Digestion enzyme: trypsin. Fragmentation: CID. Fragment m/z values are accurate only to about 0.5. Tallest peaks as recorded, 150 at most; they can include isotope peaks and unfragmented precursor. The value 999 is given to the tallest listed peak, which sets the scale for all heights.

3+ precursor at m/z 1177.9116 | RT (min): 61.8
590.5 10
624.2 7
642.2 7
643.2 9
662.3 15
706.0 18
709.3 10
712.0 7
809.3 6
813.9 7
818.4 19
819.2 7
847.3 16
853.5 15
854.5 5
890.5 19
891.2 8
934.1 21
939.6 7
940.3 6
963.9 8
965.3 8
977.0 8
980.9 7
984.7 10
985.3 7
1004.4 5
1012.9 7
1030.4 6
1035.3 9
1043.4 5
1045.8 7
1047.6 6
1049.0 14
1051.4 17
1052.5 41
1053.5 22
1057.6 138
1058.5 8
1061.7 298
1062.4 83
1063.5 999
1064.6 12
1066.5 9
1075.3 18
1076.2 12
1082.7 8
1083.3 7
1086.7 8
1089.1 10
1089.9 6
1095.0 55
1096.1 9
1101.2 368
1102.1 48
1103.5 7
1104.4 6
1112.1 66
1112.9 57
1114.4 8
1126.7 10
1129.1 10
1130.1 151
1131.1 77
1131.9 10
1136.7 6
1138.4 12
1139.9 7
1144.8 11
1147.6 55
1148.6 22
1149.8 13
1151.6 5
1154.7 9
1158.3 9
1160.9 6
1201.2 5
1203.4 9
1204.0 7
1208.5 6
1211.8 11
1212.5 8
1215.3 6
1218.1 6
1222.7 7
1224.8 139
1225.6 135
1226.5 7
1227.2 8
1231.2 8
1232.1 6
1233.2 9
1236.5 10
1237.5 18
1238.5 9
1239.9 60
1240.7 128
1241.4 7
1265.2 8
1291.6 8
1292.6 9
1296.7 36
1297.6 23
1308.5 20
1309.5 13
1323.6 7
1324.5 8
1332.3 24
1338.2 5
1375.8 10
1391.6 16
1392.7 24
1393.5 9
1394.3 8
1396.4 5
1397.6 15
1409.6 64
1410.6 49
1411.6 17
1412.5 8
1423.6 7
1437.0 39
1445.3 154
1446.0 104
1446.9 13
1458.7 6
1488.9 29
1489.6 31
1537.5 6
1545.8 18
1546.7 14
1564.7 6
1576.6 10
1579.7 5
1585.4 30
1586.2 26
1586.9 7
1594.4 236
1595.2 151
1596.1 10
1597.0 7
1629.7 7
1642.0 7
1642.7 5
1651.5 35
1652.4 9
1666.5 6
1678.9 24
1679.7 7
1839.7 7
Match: VMLPNSPEALGQATPGTSSGPGASSGPGGDHSELIVR isolated at M+1
Assignment confidence: highly likely, 90%
Modified residues: none
Molecular formula: C148H240N44O54S
Theoretical neutral mass: 3529.7107 Da
Annotation: 934.1 [y20^2+]; 1057.6 [y34-NH3^3+ or y34-H2O^3+]; 1061.7 [y23^2+]; 1063.5 [y34^3+]; 1101.2 [y35^3+]; 1112.1 [y24^2+]; 1147.6 [y25^2+]; 1224.8 [b27^2+]; 1296.7 [y28^2+]; 1308.5 [b13]; 1309.5 [b13 iso1]; 1332.3 [y29^2+]; 1409.6 [b14]; 1445.3 [y31^2+]; 1489.6 [b15-NH3]; 1585.4 [y34-H2O^2+]; 1594.4 [y34^2+]; 1678.9 [b36^2+]